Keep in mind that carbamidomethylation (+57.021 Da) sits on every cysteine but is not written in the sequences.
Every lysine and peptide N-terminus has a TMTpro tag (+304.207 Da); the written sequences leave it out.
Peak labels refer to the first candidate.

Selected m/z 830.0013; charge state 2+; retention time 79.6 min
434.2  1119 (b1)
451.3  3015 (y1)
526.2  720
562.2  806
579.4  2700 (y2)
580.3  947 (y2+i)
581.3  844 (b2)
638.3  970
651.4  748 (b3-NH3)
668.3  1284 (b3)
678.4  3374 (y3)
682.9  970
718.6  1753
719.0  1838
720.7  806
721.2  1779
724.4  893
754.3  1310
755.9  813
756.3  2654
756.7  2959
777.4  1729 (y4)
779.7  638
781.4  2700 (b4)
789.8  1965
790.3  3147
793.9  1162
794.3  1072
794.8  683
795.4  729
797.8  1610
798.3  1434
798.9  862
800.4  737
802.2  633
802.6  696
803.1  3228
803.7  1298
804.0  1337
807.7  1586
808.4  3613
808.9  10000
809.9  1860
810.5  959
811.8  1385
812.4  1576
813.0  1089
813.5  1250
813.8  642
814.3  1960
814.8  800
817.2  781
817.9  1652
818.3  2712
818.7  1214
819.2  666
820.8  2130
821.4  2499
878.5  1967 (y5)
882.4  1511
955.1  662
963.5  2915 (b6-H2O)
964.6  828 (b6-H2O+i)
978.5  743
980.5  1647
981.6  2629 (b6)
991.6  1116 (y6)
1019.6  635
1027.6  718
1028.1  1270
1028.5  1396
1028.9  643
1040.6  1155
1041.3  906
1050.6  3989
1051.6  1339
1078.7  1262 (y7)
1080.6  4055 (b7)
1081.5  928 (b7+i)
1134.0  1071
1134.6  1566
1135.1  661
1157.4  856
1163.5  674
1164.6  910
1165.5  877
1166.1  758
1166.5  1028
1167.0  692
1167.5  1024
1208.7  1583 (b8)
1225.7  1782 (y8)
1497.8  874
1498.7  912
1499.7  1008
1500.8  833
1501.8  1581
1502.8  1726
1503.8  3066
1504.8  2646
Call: EFSITVVQK, probability 99%
Modified residues: only the fixed ones; Chemical formula: C64[13C]14H129N13[15N]4O21; Calculated monoisotopic mass: 1657.9900 Da; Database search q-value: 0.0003; Protein's organism: Homo sapiens; Neutral mass: 1657.988 Da

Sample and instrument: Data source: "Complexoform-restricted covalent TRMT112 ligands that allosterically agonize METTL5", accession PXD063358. Organism of origin: Homo sapiens. Sample details: strain: Ramos; material: cells; extract: streptavidin enrichment of probe-labelled proteins (protein-directed ABPP); method: TMT multiplex, MS3, Orbitrap; multiplexed conditions: DMSO or competitors FWG-1A, FWG-1B, FWG-2A, FWG-2B (50 µM, 3 h) followed by alkyne probes FWG-3A, FWG-3B, FWG-4A, FWG-4B (10 µM, 1 h); fraction: 09. Proteins were cut into peptides with trypsin. Fragmentation used: CID. Expect fragment mass errors of up to 0.5 m/z.